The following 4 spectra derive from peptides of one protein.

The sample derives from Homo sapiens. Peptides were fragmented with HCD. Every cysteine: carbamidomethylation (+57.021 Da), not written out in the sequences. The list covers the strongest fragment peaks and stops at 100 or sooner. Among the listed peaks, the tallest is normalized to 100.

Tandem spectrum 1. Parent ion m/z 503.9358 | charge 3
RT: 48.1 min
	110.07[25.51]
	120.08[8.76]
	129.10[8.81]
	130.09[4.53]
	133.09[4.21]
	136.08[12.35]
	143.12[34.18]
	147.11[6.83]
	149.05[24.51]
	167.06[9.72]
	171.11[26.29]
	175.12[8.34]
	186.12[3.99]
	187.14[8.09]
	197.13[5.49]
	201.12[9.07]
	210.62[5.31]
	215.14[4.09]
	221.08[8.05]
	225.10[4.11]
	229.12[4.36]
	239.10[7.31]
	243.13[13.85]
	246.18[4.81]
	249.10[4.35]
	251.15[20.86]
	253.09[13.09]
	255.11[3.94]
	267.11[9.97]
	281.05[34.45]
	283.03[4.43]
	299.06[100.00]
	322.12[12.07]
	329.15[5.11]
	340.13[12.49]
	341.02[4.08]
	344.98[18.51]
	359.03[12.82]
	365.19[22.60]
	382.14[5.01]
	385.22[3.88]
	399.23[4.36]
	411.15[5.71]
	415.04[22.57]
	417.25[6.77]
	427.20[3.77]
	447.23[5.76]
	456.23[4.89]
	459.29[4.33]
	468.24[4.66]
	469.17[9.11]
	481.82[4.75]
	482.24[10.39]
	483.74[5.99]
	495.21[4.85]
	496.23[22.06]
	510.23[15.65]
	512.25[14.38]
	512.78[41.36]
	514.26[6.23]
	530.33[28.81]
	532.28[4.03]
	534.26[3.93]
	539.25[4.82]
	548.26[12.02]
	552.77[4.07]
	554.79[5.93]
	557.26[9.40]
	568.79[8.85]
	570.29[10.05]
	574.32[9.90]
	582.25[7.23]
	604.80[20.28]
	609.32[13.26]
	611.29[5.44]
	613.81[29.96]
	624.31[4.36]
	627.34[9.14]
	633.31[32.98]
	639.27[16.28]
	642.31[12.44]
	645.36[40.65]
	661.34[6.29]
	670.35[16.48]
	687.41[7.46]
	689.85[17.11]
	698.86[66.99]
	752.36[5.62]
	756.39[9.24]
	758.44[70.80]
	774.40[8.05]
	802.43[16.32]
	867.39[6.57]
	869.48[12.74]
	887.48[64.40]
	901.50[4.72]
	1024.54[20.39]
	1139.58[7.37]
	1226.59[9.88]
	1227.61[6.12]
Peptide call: LGLSDHEIDRLEL
Conf.: firm
Could also be: none in contention
Assigned peaks: {"y4": 530.33, "y5": 645.36, "y6": 758.44, "y7": 887.48, "y8": 1024.54, "y8^2+": 512.78, "y9": 1139.58, "y9^2+": 570.29, "y10^2+": 613.81, "y11^2+": 670.35, "y12^2+": 698.86, "b2": 171.11, "b7": 752.36, "b10^2+": 568.79, "b12^2+": 689.85, "y2-18": 243.13, "y5-18": 627.34, "y7-18": 869.48, "y10-18^2+": 604.80, "y11-18^2+": 661.34, "a2": 143.12, "int LS": 201.12, "int DH-28": 225.10, "int ID": 229.12, "int HE-18": 249.10, "int DH": 253.09, "int HE": 267.11, "int SDH-18": 322.12, "int SDH": 340.13, "int DHE": 382.14, "int IDR": 385.22, "int RLE": 399.23, "int SDHE": 469.17, "int EIDR": 514.26, "Imm-H": 110.07}

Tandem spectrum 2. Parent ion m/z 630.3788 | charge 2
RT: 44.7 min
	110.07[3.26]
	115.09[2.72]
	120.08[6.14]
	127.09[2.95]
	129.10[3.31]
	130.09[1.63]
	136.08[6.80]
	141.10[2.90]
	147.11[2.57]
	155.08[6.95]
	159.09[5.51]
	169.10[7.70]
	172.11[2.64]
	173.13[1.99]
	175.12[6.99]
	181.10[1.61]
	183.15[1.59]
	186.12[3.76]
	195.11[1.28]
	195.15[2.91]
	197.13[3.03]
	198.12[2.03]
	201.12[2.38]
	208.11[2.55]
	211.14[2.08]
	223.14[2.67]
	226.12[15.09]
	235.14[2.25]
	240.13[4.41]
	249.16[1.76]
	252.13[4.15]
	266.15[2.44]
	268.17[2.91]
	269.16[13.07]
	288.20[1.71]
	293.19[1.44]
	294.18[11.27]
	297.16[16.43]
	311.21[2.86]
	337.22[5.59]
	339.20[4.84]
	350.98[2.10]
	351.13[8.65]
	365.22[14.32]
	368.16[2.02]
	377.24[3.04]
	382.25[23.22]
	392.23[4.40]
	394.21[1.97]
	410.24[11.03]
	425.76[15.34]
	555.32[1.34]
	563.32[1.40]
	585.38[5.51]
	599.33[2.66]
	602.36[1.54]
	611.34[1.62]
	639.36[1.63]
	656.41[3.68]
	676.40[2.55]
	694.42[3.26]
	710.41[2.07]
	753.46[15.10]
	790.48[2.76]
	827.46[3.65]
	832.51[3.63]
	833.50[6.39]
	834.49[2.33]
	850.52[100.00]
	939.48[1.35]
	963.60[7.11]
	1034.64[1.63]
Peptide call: GPAALPPAPSLLR
Conf.: firm
Could also be: none in contention
Assigned peaks: {"y1": 175.12, "y2": 288.20, "y5": 585.38, "y6": 656.41, "y7": 753.46, "y7^2+": 377.24, "y8": 850.52, "y8^2+": 425.76, "y9": 963.60, "y10": 1034.64, "b2": 155.08, "b3": 226.12, "b4": 297.16, "b5": 410.24, "y8-18": 832.51, "y8-17": 833.50, "b3-18": 208.11, "b5-18": 392.23, "a2": 127.09, "a3": 198.12, "a4": 269.16, "a5": 382.25, "int PA-28": 141.10, "int PA": 169.10, "int SL-28": 173.13, "int LP-28": 183.15, "int PP": 195.11, "int SL": 201.12, "int LP": 211.14, "int PAA": 240.13, "int PPA": 266.15, "int PPAPSL": 563.32}

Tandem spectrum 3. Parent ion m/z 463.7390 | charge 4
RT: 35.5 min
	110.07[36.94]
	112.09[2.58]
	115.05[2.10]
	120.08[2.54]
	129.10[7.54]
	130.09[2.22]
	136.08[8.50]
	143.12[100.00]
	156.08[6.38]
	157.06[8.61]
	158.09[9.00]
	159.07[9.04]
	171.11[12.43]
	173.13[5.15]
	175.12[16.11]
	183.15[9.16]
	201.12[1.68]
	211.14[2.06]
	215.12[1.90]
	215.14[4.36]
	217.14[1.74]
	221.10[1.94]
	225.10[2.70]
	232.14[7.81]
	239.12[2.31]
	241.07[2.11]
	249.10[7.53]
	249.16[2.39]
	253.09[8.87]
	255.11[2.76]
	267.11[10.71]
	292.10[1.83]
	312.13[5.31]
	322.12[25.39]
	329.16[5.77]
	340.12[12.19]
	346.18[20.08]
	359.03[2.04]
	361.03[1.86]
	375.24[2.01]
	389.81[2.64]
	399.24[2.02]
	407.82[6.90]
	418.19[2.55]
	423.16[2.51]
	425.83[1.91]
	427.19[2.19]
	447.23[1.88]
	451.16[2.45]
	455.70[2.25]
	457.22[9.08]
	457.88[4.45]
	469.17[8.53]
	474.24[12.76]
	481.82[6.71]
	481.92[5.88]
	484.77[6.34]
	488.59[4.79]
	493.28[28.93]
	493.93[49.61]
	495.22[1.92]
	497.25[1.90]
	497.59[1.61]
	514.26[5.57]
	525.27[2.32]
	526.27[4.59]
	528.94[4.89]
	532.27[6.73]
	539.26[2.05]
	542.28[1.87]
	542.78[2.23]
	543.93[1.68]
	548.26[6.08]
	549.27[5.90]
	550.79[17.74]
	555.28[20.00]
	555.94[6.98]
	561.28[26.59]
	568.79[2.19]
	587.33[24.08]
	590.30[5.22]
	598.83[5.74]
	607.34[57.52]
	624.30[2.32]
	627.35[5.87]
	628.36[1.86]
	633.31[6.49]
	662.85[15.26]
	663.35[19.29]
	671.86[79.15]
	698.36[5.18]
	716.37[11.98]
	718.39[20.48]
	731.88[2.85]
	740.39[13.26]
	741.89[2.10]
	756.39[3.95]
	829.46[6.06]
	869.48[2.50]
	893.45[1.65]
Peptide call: GLSDHEIDRLELQNGR
Conf.: firm
Could also be: none in contention
Assigned peaks: {"y1": 175.12, "y2": 232.14, "y3": 346.18, "y4": 474.24, "y5": 587.33, "y6": 716.37, "y7": 829.46, "y8^2+": 493.28, "y9^2+": 550.79, "y10^2+": 607.34, "y11^2+": 671.86, "y12^2+": 740.39, "y12^3+": 493.93, "y13^3+": 532.27, "y14^3+": 561.28, "b2": 171.11, "b10^2+": 568.79, "b11^2+": 633.31, "y1-17": 158.09, "y2-17": 215.12, "y3-17": 329.16, "y4-17": 457.22, "y6-18": 698.36, "y8-17^2+": 484.77, "y9-17^2+": 542.28, "y10-17^2+": 598.83, "y11-18^2+": 662.85, "y11-17^2+": 663.35, "y12-17^2+": 731.88, "b11-18^2+": 624.30, "a2": 143.12, "int LS-28": 173.13, "int LS": 201.12, "int DH-28": 225.10, "int HE-28": 239.12, "int HE-18": 249.10, "int DH": 253.09, "int HE": 267.11, "int SDH-18": 322.12, "int SDH": 340.12, "int RLE": 399.24, "int SDHE": 469.17, "int DHEI": 495.22, "int EIDR": 514.26, "Imm-H": 110.07, "Imm-R-17": 112.09, "y9-17^2+ isotope": 542.78}

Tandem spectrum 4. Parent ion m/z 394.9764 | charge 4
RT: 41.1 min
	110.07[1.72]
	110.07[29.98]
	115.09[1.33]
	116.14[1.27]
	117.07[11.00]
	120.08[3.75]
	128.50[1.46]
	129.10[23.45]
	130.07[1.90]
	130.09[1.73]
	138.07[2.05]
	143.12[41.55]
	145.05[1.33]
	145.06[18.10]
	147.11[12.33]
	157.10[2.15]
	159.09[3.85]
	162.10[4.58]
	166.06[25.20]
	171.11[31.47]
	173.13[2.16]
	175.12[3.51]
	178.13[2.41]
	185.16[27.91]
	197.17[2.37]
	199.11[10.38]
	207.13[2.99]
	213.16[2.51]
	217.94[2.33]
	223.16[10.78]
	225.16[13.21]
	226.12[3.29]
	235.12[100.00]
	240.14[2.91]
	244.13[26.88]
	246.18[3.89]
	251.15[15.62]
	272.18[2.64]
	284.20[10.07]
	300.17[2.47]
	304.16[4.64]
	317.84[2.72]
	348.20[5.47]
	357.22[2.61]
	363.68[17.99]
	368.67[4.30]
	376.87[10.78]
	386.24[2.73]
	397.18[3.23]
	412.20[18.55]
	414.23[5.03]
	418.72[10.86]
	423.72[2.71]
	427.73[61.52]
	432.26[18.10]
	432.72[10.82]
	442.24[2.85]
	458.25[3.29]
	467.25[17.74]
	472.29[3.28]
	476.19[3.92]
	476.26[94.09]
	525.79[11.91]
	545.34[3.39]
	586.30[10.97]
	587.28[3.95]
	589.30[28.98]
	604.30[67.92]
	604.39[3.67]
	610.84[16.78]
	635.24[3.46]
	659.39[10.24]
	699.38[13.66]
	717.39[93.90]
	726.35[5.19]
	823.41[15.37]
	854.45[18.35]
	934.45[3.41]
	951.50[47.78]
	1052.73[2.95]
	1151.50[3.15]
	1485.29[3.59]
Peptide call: SGVIGLVPHLGDREK
Conf.: firm
Could also be: none in contention
Assigned peaks: {"y1": 147.11, "y3": 432.26, "y5": 604.30, "y6": 717.39, "y7": 854.45, "y7^2+": 427.73, "y8": 951.50, "y8^2+": 476.26, "y8^3+": 317.84, "y9^2+": 525.79, "y11^2+": 610.84, "b2": 145.06, "b3": 244.13, "b5": 414.23, "y1-18": 129.10, "y1-17": 130.09, "y5-18": 586.30, "y5-17": 587.28, "y6-18": 699.38, "y7-18^2+": 418.72, "y8-18^2+": 467.25, "b3-18": 226.12, "a2": 117.07, "a5": 386.24, "int IG-28": 143.12, "int GV": 157.10, "int IG": 171.11, "int VI-28": 185.16, "int PH-28": 207.13, "int VI": 213.16, "int HL-28": 223.16, "int PH": 235.12, "int HL": 251.15, "int IGL": 284.20, "int PHL": 348.20, "int LGDR": 442.24, "Imm-H": 110.07}

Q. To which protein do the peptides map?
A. Tumor necrosis factor receptor superfamily member 1A (TNFRSF1A, P19438).

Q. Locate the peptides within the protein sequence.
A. SGVIGLVPHLGDREK (25-39), LGLSDHEIDRLEL (378-390), GLSDHEIDRLELQNGR (379-394), GPAALPPAPSLLR (443-455).

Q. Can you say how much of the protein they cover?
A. The peptides include 45 of the 455 residues of the protein (10%).